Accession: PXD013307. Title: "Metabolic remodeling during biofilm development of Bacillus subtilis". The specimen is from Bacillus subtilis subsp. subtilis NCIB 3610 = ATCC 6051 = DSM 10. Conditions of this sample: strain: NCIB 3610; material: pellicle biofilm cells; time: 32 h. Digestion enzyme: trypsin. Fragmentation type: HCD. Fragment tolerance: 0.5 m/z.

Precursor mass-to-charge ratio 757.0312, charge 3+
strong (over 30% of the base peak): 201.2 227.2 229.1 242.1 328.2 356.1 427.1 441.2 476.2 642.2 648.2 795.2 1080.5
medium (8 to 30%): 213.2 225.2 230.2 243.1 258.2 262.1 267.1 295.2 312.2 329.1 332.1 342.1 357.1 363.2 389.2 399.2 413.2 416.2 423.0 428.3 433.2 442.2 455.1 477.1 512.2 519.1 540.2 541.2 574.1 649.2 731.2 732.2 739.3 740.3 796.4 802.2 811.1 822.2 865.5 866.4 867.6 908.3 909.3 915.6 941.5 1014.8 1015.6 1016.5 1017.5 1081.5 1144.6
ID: VEVVIPEEYMGDIM(ox)GDITSR (confidence 99%)
Monoisotopic mass: 2268.0654 Da; Mass error: +2.8 ppm; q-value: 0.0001; Organism: Bacillus subtilis; Precursor neutral mass: 2268.072 Da; Residues the ladder does not order: V1-E2, P6-M10, G11-D12, G15-D16, S19-R20
Peak assignments:
* 201.2 = a2
* 229.1 = b2
* 262.1 = y2
* 328.2 = b3
* 363.2 = y3
* 427.1 = b4
* 428.3 = b4+i
* 476.2 = y4
* 512.2 = y9²⁺ or a5
* 540.2 = b5
* 648.2 = y6
* 649.2 = y6+i
* 795.2 = y7
* 796.4 = y7+i
* 865.5 = y15²⁺
* 908.3 = y8
* 909.3 = y8+i
* 1080.5 = y10
* 1081.5 = y10+i